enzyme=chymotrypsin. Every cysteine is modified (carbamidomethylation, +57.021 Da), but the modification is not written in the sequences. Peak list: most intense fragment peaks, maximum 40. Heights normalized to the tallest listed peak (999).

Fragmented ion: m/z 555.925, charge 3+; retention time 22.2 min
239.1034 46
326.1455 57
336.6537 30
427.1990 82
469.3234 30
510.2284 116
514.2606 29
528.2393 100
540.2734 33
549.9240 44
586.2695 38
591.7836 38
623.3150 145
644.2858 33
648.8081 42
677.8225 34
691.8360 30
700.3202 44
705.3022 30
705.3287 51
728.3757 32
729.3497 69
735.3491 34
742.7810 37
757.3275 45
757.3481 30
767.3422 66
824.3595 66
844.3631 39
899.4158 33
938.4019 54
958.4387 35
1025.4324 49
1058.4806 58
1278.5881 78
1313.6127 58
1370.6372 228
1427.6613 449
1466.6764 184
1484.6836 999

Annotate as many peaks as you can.
y(2) 239.1034 | b(3) 326.1455 | b(4) 427.1990 | b(5)-H2O 510.2284 | b(5) 528.2393 | parent-H2O+++ 549.9240 | b(13)-NH3++ 591.7836 | b(6)-H2O 623.3150 | b(15)-NH3++ 648.8081 | b(17)-H2O++ 705.3287 | y(9) 767.3422 | y(10) 824.3595 | b(10) 899.4158 | y(12) 938.4019 | y(13) 1025.4324 | b(15) 1313.6127 | b(16) 1370.6372 | b(17) 1427.6613 | b(18)-H2O 1466.6764 | b(18) 1484.6836

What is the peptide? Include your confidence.
TSHTTISGGGSRGGGGGGY - 0.99

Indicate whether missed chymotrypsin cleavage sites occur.
None.